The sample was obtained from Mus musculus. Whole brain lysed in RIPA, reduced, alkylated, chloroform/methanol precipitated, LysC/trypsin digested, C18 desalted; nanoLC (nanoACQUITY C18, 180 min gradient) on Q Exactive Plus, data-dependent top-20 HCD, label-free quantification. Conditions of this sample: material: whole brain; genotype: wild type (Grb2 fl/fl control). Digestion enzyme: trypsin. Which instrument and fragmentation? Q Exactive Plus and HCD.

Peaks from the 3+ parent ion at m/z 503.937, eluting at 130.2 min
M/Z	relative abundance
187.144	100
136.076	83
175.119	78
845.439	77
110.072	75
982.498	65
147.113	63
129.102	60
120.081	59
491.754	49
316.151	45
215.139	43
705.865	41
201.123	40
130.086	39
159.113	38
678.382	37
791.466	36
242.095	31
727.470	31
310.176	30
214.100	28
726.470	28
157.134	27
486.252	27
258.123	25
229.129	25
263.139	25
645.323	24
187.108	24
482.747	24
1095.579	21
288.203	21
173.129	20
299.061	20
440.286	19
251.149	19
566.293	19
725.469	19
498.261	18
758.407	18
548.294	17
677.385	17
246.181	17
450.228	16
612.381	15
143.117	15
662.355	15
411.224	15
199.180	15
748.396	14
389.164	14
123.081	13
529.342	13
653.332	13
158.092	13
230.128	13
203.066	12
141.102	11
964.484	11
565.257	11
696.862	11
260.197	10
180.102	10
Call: VSDILHSLFSTYK (high, 99%)
Mods: none
Elemental formula: C70H108N16O21
Theoretical neutral mass: 1508.7875 Da
Cleavages seen: 11 of 12
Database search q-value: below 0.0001
Source protein: Ran-binding protein 6 (Ranbp6, Q8BIV3)
Residues: 850-862
Residues whose order the peaks leave open: D3-I4
What each peak is: H immonium at 110.072, F immonium at 120.081, y1-H2O at 129.102, y1-NH3 at 130.086, Y immonium at 136.076, y1 at 147.113, a2 at 159.113, internal SL-CO at 173.129, b2 at 187.108, internal SL at 201.123, internal SD at 203.066, internal LH at 251.149, y2 at 310.176, internal SDI at 316.151, y3 at 411.224, y8-H2O++ at 482.747, y8++ at 491.754, y4 at 498.261, y9++ at 548.294, y5 at 645.323, y11++ at 662.355, y12-H2O++ at 696.862, y12++ at 705.865, y6 at 758.407, y7 at 845.439, y8-H2O at 964.484, y8 at 982.498, y9 at 1095.579